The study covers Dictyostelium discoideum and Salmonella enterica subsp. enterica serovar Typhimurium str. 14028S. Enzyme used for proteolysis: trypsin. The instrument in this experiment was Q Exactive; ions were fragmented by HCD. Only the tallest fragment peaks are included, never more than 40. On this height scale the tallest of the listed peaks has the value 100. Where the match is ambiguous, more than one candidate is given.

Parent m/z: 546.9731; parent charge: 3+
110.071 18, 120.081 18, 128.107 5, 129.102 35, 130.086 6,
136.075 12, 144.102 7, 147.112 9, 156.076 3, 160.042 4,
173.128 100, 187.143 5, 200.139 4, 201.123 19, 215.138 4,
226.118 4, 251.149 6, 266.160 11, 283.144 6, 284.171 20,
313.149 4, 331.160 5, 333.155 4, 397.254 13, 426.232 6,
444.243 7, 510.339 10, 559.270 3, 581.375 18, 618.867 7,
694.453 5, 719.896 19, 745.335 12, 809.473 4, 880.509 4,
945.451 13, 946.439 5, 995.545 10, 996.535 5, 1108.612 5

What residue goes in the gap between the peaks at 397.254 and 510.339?
Taking the difference yields 113.085, in agreement with leucine or isoleucine (L/I), residue mass 113.084.

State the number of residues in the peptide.
15 residues long.

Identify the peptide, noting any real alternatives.
SISDKLDADLAIIHK (0.99)

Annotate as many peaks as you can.
Imm-H = 110.071, y1-H2O = 129.102, y1-NH3 = 130.086, y1 = 147.112, a2 = 173.128, b2 = 201.123, internal IH = 251.149, y2-H2O = 266.160, y2 = 284.171, internal SDK-H2O = 313.149, internal SDK = 331.160, y3 = 397.254, internal ISDK = 444.243, y4 = 510.339, y5 = 581.375, y11^2 = 618.867, y6 = 694.453, y13^2 = 719.896, b9 = 945.451, y9 = 995.545

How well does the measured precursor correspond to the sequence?
Theoretical m/z = 546.9736, thus error = -0.8 ppm.